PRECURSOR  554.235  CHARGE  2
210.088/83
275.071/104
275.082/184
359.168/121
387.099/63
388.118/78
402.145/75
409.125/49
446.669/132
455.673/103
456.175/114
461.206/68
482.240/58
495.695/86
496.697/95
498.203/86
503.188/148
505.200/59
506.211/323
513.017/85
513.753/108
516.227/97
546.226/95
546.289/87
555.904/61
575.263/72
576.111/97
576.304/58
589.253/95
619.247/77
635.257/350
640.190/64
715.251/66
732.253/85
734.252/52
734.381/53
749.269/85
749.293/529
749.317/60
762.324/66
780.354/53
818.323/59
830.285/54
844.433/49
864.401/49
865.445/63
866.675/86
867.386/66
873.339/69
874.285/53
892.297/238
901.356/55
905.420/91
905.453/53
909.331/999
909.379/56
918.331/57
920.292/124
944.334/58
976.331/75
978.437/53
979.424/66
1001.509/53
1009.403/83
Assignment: VVC[+57.0215]NEC[+57.0215]GNR (0.99)
Formula: C41H70N16O16S2
Monoisotopic mass: 1106.4597 Da
Cleavages seen: 4 of 8
Observed mass: 1106.455 Da
Peptide ends: one end was not made by the enzyme
Stretches of unproven order: C6-R9
What each peak is:
506.211: y4
635.257: y5
749.293: y6
909.331: y7
359.168: b3
892.297: y7-NH3
495.695: y8-H2O 2+
503.188: internal VC[+57.0215]NE

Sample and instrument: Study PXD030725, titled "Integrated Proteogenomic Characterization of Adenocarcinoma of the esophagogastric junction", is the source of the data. Sample: Homo sapiens. Recorded for this sample: material: esophagogastric junction tissue. Cleavage enzyme: trypsin. The instrument was autoflex.